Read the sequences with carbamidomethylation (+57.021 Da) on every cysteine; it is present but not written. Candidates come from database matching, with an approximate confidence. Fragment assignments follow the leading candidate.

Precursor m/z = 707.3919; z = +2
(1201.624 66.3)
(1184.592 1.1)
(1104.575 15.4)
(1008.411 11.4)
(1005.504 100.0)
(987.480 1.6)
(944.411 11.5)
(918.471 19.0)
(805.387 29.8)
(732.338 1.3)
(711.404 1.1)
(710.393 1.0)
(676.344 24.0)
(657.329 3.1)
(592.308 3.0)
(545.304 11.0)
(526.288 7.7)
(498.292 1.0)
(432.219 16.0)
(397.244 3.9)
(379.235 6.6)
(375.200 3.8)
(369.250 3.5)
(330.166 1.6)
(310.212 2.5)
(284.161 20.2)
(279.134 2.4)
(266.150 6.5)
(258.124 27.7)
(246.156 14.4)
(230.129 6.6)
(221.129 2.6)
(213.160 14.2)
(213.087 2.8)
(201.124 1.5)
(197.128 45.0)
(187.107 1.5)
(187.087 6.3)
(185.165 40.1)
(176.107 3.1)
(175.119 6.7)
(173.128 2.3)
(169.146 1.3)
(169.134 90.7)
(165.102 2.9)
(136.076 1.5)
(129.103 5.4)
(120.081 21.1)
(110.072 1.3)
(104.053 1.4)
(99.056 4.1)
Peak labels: 175.119 y1 +R, 246.156 y2 +A, 375.200 y3 +E, 432.219 y4 +G, 545.304 y5 +L, 676.344 y6 +M, 805.387 y7 +E, 918.471 y8 +L, 1005.504 y9 +S, 1104.575 y10 +V, 1201.624 y11 +P, 213.160 b2 +LV, 310.212 b3 +P, 330.166 y6-NH3²⁺, 1184.592 y11-NH3, 592.308 y11-H2O²⁺, 185.165 a2, 169.134 VP-CO internal, 173.128 SL-CO internal, 187.107 VS internal, 197.128 VP internal, 201.124 SL internal, 266.150 PVS-H2O internal, 284.161 PVS internal, 397.244 PVSL internal, 526.288 PVSLE internal, 657.329 PVSLEM internal, 104.053 Imm-M
Rank 1: LVPVSLEMLGEAR (confident, 99%)
Modified residues: none
Chemical formula: C62H108N16O19S
Calculated mass: 1412.7697 Da
Precursor error: -0.3 ppm
Explained intensity: 81%
Cleavages seen: 11 of 12
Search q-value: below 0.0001
Neutral mass: 1412.769 Da

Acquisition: Derived from Nitrososphaera viennensis EN76. The study examines how the soil ammonia-oxidizing archaeon Nitrososphaera viennensis responds to copper limitation induced by the chelator TETA. Transcriptomics compared copper-limited and copper-replete cultures. Proteomics covered only two copper-limited cultures harvested on day 13, with no control proteomes. Conditions of this sample: strain: EN76; material: cells; treatment: copper limitation (TETA chelator); time: 13 days; extract: TRIzol protein extract. Digestion protease: trypsin. MS/MS acquired on Q Exactive Plus. Fragments with a clear isotope pattern were recalculated as singly charged ions.